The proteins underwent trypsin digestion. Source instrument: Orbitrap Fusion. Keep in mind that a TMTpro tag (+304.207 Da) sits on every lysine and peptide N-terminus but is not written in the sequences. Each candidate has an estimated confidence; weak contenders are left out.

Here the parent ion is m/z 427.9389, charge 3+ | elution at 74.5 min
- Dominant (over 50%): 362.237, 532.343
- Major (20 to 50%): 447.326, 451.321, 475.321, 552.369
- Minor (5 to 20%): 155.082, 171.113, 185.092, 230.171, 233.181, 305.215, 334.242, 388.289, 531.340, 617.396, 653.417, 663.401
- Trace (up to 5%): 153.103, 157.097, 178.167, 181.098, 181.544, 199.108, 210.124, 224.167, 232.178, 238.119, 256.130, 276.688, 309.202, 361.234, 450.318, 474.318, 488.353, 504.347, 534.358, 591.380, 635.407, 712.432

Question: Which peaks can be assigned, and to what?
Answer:
* 451.32 = y1
* 552.37 = y2
* 276.69 = y2++
* 653.42 = y3
* 362.24 = b1
* 475.32 = b2
* 532.34 = b3
* 534.36 = y2-H2O
* 635.41 = y3-H2O
* 712.43 = b5-H2O
* 334.24 = a1
* 447.33 = a2
* 504.35 = a3
* 155.08 = int(GP)
* 171.11 = int(IG)
* 181.10 = int(PT-H2O)
* 199.11 = int(PT)
* 238.12 = int(GPT-H2O)
* 256.13 = int(GPT)
* 305.22 = tag ion

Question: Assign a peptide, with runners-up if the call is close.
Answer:
#1 GIGPTTK, 99%

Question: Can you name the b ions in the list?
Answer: b1, b2 and b3.